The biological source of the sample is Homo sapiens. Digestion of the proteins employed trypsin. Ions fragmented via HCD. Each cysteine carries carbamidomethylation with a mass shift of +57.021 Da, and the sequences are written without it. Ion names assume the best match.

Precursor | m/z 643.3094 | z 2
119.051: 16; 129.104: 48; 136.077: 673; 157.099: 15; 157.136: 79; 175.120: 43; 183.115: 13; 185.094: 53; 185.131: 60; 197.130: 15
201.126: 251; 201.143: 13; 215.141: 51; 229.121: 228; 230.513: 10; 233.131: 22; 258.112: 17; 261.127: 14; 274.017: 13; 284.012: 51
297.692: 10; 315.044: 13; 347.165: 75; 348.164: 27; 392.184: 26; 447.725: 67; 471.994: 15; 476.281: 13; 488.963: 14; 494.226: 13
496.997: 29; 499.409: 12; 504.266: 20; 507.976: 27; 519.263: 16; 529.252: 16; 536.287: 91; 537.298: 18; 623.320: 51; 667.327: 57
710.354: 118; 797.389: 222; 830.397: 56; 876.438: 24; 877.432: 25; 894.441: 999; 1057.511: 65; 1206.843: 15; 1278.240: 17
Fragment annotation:
175.120  y1 +R
536.287  y4 +PYT
623.320  y5 +S
710.354  y6 +S
797.389  y7 +S
894.441  y8 +P
447.725  y8^2+
1057.511  y9 +Y
529.252  y9^2+
229.121  b2 +N[Deamidated]L
392.184  b3 +Y
519.263  y4-NH3
347.165  y6-NH3^2+
876.438  y8-H2O
201.126  a2
157.099  internal-PS-CO
185.094  internal-PS
233.131  internal-YP-CO
261.127  internal-YP
136.077  imm Y
Candidate: N[Deamidated]LYPSSSPYTR, 99%
Mods: deamidation on N1
Precursor mass error: +4.4 ppm
Intensity explained: 80%
Backbone bonds with an ion: 7 of 10
Organism: Homo sapiens
Neutral mass: 1284.604 Da
Residues the ladder does not order: N1-L2, P8-T10